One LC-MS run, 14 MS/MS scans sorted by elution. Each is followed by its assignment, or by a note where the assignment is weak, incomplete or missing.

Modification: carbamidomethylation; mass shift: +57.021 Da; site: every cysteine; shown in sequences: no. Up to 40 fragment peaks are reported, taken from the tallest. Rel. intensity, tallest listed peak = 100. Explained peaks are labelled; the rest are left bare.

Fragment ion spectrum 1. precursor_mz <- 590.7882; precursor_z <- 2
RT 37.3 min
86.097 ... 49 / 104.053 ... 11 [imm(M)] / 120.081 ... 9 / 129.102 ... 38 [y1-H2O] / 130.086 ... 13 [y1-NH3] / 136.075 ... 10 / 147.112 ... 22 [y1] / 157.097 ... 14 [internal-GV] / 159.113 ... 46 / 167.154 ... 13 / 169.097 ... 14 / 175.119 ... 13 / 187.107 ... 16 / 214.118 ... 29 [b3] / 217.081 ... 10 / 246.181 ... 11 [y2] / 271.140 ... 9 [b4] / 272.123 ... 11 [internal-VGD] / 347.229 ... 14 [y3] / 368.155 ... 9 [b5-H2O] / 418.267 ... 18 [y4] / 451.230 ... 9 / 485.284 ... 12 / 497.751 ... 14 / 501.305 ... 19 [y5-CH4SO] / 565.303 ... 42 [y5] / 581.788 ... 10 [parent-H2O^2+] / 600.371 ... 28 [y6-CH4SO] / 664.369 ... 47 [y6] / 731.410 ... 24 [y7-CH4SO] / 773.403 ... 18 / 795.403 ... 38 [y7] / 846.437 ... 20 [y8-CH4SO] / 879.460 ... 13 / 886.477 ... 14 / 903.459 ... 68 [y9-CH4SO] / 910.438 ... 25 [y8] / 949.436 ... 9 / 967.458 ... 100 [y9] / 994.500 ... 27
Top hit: GGVGDMVM[+15.9949]ATVK
Certainty: 0.99
Calculated mass: 1179.5628 Da | Explained intensity: 68%

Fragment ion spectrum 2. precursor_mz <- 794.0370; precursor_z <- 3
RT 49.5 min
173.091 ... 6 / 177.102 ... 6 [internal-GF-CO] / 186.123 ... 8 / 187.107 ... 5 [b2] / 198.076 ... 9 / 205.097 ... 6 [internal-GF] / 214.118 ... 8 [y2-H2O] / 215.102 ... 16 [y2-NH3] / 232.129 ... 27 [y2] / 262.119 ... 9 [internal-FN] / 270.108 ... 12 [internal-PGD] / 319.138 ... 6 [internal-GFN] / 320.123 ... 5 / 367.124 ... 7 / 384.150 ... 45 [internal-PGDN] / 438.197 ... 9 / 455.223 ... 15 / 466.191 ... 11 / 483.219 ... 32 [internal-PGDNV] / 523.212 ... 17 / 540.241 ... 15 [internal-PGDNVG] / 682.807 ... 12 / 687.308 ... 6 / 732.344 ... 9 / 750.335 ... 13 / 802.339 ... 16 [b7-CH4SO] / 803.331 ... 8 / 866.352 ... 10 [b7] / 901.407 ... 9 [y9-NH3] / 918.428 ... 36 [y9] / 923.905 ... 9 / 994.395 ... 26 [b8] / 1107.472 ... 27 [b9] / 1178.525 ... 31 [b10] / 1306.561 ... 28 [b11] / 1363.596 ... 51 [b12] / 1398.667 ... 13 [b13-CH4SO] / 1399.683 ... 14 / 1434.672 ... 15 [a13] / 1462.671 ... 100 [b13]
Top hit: SVEM[+15.9949]HHEQLAQGVPGDNVGFNV
Certainty: 0.85
Calculated mass: 2379.0914 Da | Explained intensity: 78%

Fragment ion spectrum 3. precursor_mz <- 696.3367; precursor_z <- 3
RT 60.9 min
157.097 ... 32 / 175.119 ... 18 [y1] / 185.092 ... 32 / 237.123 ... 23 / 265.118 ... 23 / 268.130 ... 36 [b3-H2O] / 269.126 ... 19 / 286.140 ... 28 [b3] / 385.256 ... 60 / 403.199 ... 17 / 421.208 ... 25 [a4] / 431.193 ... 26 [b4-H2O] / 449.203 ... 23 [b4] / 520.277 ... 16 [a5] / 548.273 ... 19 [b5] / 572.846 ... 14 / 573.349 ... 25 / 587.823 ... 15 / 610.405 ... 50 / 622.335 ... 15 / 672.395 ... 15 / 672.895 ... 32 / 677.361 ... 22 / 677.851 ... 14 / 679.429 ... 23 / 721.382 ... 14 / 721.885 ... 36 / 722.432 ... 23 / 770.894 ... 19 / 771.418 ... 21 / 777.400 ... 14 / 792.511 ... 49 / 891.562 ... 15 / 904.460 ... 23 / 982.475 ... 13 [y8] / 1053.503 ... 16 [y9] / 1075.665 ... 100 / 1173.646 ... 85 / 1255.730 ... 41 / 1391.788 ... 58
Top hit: LN[+0.9840]GYVFTTHAWVQSYGSR
Certainty: 0.70

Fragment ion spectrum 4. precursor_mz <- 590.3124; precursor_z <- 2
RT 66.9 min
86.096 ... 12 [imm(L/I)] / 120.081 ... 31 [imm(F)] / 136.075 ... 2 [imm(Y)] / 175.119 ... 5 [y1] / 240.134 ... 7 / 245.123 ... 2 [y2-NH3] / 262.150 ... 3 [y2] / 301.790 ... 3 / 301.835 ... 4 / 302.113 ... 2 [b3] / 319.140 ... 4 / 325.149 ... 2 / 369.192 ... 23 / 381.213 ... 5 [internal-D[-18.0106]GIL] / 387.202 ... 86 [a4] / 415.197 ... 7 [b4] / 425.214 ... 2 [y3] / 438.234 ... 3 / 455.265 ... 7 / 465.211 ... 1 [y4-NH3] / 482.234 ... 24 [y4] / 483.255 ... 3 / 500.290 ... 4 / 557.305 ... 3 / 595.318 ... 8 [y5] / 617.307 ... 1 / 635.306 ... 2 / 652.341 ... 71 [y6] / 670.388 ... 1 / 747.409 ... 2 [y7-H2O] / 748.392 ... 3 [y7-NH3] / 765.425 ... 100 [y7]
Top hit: FD[-18.0106]GILGLGYSR
Certainty: 0.85
Calculated mass: 1178.6084 Da | Explained intensity: 84%

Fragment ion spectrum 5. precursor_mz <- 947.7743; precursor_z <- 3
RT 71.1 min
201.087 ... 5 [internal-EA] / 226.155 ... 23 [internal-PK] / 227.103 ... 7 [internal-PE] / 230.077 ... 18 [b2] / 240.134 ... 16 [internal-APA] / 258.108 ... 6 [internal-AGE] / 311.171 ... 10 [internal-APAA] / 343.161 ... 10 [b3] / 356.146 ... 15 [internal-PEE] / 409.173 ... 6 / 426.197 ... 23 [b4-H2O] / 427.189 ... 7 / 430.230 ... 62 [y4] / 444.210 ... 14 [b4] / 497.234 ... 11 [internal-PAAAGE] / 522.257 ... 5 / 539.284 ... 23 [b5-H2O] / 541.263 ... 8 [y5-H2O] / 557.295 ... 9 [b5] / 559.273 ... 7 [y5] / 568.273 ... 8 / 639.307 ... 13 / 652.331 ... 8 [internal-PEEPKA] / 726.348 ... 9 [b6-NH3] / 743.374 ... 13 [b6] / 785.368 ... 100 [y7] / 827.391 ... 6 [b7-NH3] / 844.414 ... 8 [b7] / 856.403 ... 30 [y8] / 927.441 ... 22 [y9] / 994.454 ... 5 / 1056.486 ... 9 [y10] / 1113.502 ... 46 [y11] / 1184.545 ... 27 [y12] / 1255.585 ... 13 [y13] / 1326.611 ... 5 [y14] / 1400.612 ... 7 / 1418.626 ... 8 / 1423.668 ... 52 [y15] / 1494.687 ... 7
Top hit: DNLTLWTSSEAEAPAAAGEAAPEEPKAD
Certainty: 0.99
Calculated mass: 2840.2988 Da | Explained intensity: 90%

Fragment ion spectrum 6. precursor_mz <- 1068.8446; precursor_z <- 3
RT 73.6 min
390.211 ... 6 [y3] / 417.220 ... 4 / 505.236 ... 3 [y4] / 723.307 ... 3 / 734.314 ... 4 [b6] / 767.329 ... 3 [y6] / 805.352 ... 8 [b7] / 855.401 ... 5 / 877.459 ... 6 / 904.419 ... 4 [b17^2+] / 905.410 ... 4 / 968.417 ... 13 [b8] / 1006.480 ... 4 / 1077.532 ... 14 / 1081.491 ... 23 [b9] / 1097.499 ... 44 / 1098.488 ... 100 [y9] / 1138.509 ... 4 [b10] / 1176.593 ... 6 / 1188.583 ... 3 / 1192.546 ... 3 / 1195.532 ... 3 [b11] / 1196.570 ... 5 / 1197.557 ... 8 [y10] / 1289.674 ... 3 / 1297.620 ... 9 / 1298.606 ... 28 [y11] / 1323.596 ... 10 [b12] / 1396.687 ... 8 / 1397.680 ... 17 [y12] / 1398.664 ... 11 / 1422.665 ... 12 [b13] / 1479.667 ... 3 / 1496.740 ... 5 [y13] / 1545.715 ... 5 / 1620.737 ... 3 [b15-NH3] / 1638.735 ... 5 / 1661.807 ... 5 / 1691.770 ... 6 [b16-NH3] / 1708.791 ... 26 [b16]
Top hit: M[+15.9949]RETAEAYLGGQVTNAVVTVPAYFN[+0.9840]DSQR
Certainty: 0.90
Calculated mass: 3203.5193 Da | Explained intensity: 66%

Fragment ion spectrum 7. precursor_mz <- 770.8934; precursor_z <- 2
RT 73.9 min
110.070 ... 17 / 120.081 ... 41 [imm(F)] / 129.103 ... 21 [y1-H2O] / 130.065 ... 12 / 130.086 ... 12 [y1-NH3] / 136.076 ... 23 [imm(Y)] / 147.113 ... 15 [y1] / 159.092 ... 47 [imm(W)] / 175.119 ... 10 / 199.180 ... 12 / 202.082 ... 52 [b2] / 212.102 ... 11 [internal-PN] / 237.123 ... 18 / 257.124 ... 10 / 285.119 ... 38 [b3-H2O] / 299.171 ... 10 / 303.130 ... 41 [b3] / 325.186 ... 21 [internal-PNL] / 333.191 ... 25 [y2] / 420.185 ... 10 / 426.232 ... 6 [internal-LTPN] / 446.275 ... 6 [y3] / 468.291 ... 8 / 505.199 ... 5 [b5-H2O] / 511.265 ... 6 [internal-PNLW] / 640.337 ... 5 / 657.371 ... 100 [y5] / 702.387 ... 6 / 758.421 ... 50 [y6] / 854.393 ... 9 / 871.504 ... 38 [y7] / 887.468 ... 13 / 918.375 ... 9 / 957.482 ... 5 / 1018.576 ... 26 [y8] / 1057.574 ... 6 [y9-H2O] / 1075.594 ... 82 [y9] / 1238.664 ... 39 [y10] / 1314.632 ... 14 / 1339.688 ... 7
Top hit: SNTYGFLTPNLWK
Certainty: 0.99
Calculated mass: 1539.7722 Da | Explained intensity: 80%

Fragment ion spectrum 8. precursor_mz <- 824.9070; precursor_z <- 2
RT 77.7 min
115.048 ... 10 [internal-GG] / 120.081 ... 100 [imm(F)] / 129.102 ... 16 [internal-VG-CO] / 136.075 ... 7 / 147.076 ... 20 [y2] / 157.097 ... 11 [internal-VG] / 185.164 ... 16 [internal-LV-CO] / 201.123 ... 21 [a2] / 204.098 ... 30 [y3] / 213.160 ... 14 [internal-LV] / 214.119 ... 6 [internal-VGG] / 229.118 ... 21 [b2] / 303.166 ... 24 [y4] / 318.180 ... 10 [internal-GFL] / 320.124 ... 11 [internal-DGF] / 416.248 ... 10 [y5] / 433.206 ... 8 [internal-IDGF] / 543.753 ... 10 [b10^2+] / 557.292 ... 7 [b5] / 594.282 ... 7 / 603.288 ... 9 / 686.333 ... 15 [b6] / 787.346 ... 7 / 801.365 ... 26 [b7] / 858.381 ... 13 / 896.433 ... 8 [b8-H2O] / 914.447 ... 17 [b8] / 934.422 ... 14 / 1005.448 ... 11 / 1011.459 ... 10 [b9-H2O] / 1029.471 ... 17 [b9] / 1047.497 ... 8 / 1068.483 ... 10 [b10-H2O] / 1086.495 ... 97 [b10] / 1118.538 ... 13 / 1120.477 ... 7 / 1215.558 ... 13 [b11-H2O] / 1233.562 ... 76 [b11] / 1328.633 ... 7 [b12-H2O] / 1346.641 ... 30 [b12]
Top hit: DLAKEEDIDGFLVGGA
Certainty: 0.99
Calculated mass: 1647.7992 Da | Explained intensity: 88%

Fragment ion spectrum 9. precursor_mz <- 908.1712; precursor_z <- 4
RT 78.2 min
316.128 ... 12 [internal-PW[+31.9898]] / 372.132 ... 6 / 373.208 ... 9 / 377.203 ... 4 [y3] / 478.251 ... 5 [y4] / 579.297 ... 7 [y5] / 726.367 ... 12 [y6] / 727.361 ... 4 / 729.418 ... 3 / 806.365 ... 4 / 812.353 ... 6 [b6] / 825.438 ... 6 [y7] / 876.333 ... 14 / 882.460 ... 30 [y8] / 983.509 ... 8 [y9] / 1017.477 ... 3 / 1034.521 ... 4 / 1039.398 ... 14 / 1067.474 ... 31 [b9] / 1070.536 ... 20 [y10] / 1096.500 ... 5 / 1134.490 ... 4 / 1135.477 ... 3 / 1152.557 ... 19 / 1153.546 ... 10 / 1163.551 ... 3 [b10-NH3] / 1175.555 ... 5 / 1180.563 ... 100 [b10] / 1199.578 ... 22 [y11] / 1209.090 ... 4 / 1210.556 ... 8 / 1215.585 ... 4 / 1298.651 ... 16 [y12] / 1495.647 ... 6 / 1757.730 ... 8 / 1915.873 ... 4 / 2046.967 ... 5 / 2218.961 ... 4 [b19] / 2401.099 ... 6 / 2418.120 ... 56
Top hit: FYTERDPSAIPW[+31.9898]SETGADYIVESTGVFTTTEK
Certainty: 0.35

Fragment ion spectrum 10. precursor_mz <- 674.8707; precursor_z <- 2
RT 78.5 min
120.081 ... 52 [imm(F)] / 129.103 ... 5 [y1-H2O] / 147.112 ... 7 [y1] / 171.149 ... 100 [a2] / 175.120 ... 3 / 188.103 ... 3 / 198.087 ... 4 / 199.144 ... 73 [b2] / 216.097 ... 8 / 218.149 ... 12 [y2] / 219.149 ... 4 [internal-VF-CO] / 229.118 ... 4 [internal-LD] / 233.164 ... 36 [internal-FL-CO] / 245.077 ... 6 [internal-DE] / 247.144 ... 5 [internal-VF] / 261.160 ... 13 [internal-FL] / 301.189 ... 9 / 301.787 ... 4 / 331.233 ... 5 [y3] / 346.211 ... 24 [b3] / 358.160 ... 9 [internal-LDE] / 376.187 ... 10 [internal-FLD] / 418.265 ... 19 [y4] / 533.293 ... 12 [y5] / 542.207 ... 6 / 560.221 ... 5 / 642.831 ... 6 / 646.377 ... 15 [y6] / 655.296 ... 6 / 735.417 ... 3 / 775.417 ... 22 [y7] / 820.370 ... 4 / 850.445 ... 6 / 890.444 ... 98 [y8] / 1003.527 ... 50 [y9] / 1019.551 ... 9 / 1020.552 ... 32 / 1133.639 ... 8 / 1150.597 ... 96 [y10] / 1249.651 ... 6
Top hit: VVFLDELDSIAK
Certainty: 0.99
Calculated mass: 1347.7286 Da | Explained intensity: 85%

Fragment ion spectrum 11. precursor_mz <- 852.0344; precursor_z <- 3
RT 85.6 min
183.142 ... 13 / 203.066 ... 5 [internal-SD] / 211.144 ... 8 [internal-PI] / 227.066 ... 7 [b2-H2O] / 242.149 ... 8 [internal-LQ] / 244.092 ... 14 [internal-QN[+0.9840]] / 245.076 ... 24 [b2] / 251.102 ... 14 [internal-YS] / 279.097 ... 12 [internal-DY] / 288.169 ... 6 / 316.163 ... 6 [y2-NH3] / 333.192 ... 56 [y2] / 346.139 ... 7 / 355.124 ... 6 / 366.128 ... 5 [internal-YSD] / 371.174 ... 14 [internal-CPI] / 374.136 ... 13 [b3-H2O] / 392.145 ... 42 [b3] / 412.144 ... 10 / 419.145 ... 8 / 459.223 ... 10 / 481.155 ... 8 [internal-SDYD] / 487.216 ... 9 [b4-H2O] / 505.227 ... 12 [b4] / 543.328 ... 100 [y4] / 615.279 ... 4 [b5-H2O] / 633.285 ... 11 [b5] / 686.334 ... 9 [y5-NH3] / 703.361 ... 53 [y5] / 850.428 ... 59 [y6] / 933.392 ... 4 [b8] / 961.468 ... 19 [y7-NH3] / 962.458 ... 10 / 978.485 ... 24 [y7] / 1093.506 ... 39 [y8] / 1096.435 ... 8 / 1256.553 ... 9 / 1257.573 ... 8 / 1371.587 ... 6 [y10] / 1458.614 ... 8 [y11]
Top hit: EDFLQQN[+0.9840]GYSDYDQFCPIWK
Certainty: 0.90
Calculated mass: 2553.0795 Da | Explained intensity: 86%

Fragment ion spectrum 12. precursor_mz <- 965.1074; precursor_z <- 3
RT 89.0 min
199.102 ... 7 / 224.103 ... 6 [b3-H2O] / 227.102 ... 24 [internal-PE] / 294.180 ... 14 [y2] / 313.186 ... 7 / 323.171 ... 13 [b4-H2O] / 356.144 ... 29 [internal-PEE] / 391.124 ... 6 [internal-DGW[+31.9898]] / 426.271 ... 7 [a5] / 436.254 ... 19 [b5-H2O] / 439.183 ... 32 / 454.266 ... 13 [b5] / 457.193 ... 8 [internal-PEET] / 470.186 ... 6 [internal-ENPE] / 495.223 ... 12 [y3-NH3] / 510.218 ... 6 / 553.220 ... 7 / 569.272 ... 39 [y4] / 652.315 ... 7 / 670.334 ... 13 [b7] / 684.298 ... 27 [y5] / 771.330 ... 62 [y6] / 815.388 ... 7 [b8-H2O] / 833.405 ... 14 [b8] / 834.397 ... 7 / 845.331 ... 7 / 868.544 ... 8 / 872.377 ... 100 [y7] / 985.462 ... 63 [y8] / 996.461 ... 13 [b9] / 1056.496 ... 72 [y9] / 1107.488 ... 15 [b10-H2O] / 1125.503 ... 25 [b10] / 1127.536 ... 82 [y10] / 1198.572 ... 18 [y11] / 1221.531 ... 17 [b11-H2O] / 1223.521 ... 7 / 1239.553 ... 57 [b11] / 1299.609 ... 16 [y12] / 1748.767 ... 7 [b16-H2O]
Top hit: GPSVLSEYYENPEETAAALTSDGW[+31.9898]FK
Certainty: 0.90
Calculated mass: 2892.2978 Da | Explained intensity: 89%

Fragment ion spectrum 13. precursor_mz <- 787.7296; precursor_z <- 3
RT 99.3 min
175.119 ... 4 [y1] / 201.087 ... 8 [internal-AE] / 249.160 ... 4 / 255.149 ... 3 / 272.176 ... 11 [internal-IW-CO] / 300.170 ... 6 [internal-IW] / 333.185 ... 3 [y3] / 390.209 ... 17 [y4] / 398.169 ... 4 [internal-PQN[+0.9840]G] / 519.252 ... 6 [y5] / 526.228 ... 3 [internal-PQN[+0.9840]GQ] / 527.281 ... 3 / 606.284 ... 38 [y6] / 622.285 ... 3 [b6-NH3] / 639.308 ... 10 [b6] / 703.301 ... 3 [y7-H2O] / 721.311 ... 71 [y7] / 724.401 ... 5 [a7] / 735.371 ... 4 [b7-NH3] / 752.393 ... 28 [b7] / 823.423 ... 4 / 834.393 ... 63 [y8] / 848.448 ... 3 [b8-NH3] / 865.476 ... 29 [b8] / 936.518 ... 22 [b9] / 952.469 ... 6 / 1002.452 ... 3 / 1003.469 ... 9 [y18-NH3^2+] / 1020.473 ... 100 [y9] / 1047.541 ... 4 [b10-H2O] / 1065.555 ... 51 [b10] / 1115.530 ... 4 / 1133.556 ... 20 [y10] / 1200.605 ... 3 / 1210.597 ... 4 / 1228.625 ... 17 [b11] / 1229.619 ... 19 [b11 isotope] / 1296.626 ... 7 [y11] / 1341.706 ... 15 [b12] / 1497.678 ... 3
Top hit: LPQN[+0.9840]GQLIAEYIWIDSEGGTR
Certainty: 0.85
Calculated mass: 2360.1648 Da | Explained intensity: 94%

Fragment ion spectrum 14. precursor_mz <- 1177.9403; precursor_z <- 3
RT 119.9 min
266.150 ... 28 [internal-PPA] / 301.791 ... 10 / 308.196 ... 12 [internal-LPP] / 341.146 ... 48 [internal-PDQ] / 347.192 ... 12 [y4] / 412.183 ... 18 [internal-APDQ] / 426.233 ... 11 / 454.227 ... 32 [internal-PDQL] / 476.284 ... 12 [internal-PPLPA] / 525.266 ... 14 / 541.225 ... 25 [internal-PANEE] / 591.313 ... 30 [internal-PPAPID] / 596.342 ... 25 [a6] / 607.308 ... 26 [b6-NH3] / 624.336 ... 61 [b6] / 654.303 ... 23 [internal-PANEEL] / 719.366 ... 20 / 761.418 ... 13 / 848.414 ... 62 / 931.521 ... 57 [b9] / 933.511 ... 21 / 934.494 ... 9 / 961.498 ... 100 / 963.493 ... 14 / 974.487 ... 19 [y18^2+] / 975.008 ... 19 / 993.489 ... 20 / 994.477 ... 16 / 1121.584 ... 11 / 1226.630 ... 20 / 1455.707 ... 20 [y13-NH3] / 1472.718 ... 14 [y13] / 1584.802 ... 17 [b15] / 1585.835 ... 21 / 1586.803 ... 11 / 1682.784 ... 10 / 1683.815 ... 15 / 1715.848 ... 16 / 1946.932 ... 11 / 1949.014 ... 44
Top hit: VAPDQLPPLPANEELPPAPIDSSIDKWFFISGA
Certainty: 0.60

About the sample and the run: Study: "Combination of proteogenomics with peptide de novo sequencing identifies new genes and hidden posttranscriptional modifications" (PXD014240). Organism: Sordaria macrospora. Sample conditions: strain: R19027 (wild type); genotype: wild type; genome: PRJNA391581; material: mycelium; time: 7 days; medium: BMM liquid medium; method: trypsin digestion, pH 8. Protein digestion was performed with trypsin.